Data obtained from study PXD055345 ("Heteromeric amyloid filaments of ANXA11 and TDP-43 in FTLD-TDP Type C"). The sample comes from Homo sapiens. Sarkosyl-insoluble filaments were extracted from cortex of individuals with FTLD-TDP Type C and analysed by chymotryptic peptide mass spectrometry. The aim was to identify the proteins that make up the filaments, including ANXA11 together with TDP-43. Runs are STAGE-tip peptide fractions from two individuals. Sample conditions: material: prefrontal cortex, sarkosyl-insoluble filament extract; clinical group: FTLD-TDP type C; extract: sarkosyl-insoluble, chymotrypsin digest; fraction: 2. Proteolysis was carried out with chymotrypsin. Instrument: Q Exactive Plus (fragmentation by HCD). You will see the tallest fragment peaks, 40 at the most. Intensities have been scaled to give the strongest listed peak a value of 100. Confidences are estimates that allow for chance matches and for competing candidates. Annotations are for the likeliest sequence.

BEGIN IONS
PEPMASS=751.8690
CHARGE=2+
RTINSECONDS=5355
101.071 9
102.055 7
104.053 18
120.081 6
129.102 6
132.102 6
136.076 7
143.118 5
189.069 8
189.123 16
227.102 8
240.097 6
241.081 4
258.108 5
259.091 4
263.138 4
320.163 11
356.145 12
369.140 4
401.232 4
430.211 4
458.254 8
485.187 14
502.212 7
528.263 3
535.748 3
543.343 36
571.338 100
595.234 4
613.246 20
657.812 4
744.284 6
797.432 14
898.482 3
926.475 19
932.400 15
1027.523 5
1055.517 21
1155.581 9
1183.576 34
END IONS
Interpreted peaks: 101.071: immonium Q | 102.055: immonium E | 104.053: immonium M | 132.102: y1+ | 189.069: int. MG | 189.123: y2+ | 227.102: int. PE | 240.097: int. EQ-H2O | 241.081: int. EE-H2O | 258.108: int. EQ | 259.091: int. EE | 320.163: y3+ | 356.145: int. PEE | 401.232: b3+ | 430.211: y4-H2O+ | 458.254: b4+ | 485.187: int. PEEE | 528.263: b9++ | 543.343: a5+ | 571.338: b5+ | 613.246: int. PEEEQ | 657.812: b11++ | 744.284: int. PEEEQM | 797.432: b7+ | 898.482: a8+ | 926.475: b8+ | 932.400: y8+ | 1027.523: a9+ | 1055.517: b9+ | 1155.581: a10+ | 1183.576: b10+
Candidate: RIMGIPEEEQMGL (confidence 99%)
Mods: none
Chemical formula: C63H107N17O21S2
Monoisotopic mass: 1501.7269 Da
Explained intensity: 91%
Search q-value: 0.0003
Specificity: one end was not made by the enzyme
Order not shown by the fragments: R1-M3, P6-E7